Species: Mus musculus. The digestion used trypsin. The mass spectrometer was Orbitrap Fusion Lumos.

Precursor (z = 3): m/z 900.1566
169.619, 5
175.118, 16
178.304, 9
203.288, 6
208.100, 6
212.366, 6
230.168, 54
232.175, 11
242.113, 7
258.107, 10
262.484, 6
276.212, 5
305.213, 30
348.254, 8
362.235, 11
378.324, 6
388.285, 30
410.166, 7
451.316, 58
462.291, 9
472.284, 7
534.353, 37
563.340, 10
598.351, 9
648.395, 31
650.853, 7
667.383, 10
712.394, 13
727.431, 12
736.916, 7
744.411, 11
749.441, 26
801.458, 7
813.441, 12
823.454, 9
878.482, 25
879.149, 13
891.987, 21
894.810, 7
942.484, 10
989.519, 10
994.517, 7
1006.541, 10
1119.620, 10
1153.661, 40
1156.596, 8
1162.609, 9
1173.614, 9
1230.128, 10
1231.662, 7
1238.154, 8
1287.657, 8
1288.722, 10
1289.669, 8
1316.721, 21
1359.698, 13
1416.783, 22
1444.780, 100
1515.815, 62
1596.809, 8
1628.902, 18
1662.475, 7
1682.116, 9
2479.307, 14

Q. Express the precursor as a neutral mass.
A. Subtract 1.00728 from the m/z and multiply the result by 3: 2697.448 Da.

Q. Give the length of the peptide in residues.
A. It contains 15 residues.

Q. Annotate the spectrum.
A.
  305.21 tag ion
  362.24 b1
  451.32 y1
  462.29 b3²⁺
  534.35 y2-CH4SO
  598.35 y2
  648.40 y3-CH4SO
  712.39 y3
  749.44 y4-CH4SO
  813.44 y4
  878.48 y5-CH4SO
  942.48 y5
  1006.54 y6-CH4SO
  1119.62 y7-CH4SO
  1153.66 b5
  1288.72 a6
  1316.72 b6
  1416.78 a7
  1444.78 b7
  1515.82 b8
  1628.90 b9

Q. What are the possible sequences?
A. [+304.2071]-GK[+304.2071]ETEYQALQETNM[+15.9949]K[+304.2071], probability 99%